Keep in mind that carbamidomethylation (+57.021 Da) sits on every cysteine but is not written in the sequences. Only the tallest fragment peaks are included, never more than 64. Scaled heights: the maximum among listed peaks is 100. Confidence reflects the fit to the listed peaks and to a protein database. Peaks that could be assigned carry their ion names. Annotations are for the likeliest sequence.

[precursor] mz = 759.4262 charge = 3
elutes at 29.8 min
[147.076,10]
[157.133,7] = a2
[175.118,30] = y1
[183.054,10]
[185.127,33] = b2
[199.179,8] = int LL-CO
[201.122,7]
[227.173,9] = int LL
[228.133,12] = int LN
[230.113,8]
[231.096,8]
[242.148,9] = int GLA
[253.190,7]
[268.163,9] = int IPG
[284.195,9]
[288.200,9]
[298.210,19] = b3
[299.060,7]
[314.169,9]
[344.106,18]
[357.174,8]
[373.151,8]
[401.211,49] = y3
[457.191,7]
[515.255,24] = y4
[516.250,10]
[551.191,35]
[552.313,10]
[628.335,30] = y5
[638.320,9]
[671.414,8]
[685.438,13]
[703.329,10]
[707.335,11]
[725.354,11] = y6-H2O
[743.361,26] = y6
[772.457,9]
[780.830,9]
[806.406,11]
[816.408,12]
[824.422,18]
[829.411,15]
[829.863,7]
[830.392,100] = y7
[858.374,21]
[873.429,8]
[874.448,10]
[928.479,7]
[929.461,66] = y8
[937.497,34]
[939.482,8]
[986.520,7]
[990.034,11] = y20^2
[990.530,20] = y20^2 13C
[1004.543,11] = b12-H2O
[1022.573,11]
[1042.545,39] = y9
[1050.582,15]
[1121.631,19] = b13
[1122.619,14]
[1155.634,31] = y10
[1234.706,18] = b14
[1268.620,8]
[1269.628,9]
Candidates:
#1 IAIPGLAGAGNSVLLVSN(+0.98)LNPER, 99%
Modifications: deamidation on N18
Formula: C100H170N28O32
Theoretical neutral mass: 2275.2536 Da
Precursor mass error: +1.4 ppm
Explained intensity: 56%
Organism: Homo sapiens
Measured neutral mass: 2275.257 Da

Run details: In terms of species, the sample is from Homo sapiens. Protein amino groups acetylated, ubiquitin removed by USP2 catalytic core, freed lysine amines chemically tagged; ubiquitinated peptides isolated by COFRADIC fractionation; LC-MS/MS on Q Exactive. The sample: run type: fraction series; strain: Jurkat; material: cell lysate; extract: ubiquitinated peptides (COFRADIC enrichment); method: Q Exactive. The peptides come from proteins digested with trypsin. Note that fragmentation was by HCD.